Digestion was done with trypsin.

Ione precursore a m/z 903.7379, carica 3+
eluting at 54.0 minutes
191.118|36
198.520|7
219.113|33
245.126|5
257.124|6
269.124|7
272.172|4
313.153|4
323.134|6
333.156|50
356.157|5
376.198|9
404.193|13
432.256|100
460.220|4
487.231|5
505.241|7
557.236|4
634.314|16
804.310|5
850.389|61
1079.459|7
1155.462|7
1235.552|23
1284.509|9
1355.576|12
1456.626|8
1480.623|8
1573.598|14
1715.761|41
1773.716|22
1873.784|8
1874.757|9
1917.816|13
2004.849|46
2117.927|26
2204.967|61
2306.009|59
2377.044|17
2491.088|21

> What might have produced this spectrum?
1. FANATSISSDAFFDRNDSESDGLSR - 99%

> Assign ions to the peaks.
191.118 is a(2), 219.113 is b(2), 245.126 is y(2)-NH3, 257.124 is ANA internal, 333.156 is b(3), 376.198 is a(4), 404.193 is b(4), 432.256 is y(4), 487.231 is b(5)-H2O, 505.241 is b(5), 634.314 is y(6), 850.389 is y(8), 1079.459 is y(10), 1235.552 is y(11), 1456.626 is b(14)-H2O, 1480.623 is y(13)-NH3, 1715.761 is y(15), 1917.816 is y(17), 2004.849 is y(18), 2117.927 is y(19), 2204.967 is y(20), 2306.009 is y(21), 2377.044 is y(22), 2491.088 is y(23)

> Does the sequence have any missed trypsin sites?
Missed sites: 1, after R15.

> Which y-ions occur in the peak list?
y4, y6, y8, y10, y11, y15, y17, y18, y19, y20, y21, y22 and y23.

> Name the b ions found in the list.
b2, b3, b4 and b5.